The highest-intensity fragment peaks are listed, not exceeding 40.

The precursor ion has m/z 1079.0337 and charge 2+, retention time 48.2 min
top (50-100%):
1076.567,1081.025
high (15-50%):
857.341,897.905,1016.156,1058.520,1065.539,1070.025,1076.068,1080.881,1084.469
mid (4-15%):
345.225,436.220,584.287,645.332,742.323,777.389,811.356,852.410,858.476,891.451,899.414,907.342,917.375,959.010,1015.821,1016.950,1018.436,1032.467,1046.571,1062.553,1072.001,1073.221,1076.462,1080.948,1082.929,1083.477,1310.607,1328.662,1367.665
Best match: HSETGMVDQVLLTTNADGLR
Estimated confidence: 90%
PTMs: none | Precursor mass error: -0.2 ppm | Bond coverage: 5 of 19 | Measured neutral mass: 2156.053 Da | Order taken from the database: H1-V7, Q9-V10, L11-T14, N15-D17, G18-R20
Peak assignments:
345.225,y3
645.332,y6
742.323,b7
857.341,b8
897.905,b17-H2O++
1070.025,parent-H2O++
1084.469,b10

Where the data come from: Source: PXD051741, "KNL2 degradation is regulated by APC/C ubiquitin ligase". Sample origin: Arabidopsis thaliana. Conditions of this sample: extract: IgG bead affinity purification, in-gel tryptic digest. Digestion enzyme: trypsin. Note that the instrument was maXis.